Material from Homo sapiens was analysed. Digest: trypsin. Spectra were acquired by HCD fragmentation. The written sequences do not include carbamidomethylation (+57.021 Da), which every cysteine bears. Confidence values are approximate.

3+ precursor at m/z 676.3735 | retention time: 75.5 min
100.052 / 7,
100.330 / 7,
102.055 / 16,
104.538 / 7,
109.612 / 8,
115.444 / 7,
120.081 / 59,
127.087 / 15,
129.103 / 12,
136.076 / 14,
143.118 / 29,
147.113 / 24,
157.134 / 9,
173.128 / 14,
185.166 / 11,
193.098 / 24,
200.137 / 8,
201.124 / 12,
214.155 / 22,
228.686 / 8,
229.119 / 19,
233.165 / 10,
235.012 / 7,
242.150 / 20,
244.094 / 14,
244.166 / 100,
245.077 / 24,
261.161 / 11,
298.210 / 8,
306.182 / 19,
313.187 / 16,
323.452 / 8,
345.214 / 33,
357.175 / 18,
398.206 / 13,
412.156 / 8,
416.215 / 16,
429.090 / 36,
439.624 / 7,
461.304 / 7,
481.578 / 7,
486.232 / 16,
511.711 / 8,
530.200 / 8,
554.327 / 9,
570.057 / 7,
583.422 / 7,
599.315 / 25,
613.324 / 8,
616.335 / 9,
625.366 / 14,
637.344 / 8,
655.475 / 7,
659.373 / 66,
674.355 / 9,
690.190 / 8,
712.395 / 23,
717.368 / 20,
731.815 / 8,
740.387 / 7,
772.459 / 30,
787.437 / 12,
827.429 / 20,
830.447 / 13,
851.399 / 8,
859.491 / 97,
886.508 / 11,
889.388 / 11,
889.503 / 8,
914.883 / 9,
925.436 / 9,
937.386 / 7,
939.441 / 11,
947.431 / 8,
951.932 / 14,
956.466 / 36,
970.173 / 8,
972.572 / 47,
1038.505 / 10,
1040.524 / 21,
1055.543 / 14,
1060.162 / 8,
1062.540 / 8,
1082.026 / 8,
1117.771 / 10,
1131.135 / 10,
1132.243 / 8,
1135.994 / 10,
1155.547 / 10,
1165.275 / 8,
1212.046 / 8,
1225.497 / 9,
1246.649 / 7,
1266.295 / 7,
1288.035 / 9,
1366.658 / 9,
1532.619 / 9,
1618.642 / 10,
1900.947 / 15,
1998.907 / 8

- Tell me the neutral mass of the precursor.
  2026.099 Da, found by subtracting 1.00728 from the m/z and multiplying the difference by 3.

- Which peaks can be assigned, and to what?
  147.113  y1 +K
244.166  y2 +P
345.214  y3 +T
659.373  y6 +SQV
772.459  y7 +L
859.491  y8 +S
972.572  y9 +I
486.232  b4
599.315  b5 +I
712.395  b6 +L
827.429  b7 +D
956.466  b8 +E
1055.543  b9 +V
129.103  y1-18
554.327  y5-18
939.441  b8-17
1038.505  b9-17
357.175  int(NEI)
416.215  int(SLSQ)
102.055  immonium E

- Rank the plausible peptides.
  [Carbamyl]-AKNEILDEVISLSQVTPK
Confidence: 99%

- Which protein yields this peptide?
  Dynamin-like GTPase OPA1, mitochondrial (OPA1, O60313), residues 597 to 614.

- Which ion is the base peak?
  m/z 244.166 is labelled y2, which refers to the last 2 residues (PK), charge 1+.

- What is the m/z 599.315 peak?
  Identity of m/z 599.315: b5 - the first 5 residues (AKNEI), charge 1+.

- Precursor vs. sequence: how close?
  We calculate m/z 676.3722, so the error is +2.0 ppm.